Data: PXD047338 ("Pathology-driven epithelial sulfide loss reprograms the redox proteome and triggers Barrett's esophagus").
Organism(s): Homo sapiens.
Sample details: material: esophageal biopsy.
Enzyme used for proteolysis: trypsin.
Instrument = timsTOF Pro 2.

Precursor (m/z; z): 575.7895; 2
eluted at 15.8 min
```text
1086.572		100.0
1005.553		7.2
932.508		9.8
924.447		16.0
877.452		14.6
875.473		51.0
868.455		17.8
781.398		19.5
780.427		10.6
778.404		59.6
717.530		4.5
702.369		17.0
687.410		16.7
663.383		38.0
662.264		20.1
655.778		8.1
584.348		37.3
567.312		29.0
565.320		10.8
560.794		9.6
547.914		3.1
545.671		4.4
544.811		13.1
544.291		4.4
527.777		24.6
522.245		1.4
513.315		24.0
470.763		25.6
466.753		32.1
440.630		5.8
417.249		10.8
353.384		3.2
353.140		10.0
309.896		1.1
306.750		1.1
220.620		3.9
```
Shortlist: {"M[Oxidation]AGPGHAPLQR": "90%"}
Modified residues: oxidation on M1 | Molecular formula: C48H79N17O14S | Monoisotopic mass: 1149.5713 Da | Share of listed intensity explained: 28% | Source protein: Protein FAM83G (FAM83G, A6ND36) | Residues: 546-556 | Protein's organism: Homo sapiens | Observed mass: 1149.564 Da | Residues the ladder does not order: M1-A2, P4-H6, P8-R11
Assignments:
```text
1086.572		100.0 unknown
1005.553		7.2 unknown
932.508		9.8 y9
924.447		16.0 unknown
877.452		14.6 unknown
875.473		51.0 y8
868.455		17.8 unknown
781.398		19.5 unknown
780.427		10.6 unknown
778.404		59.6 unknown
717.530		4.5 unknown
702.369		17.0 unknown
687.410		16.7 unknown
663.383		38.0 unknown
662.264		20.1 unknown
655.778		8.1 unknown
584.348		37.3 y5
567.312		29.0 y5-NH3
565.320		10.8 unknown
560.794		9.6 unknown
547.914		3.1 unknown
545.671		4.4 unknown
544.811		13.1 unknown
544.291		4.4 unknown
527.777		24.6 unknown
522.245		1.4 unknown
513.315		24.0 y4
470.763		25.6 unknown
466.753		32.1 y9^2+
440.630		5.8 unknown
417.249		10.8 unknown
353.384		3.2 unknown
353.140		10.0 unknown
309.896		1.1 unknown
306.750		1.1 unknown
220.620		3.9 unknown
```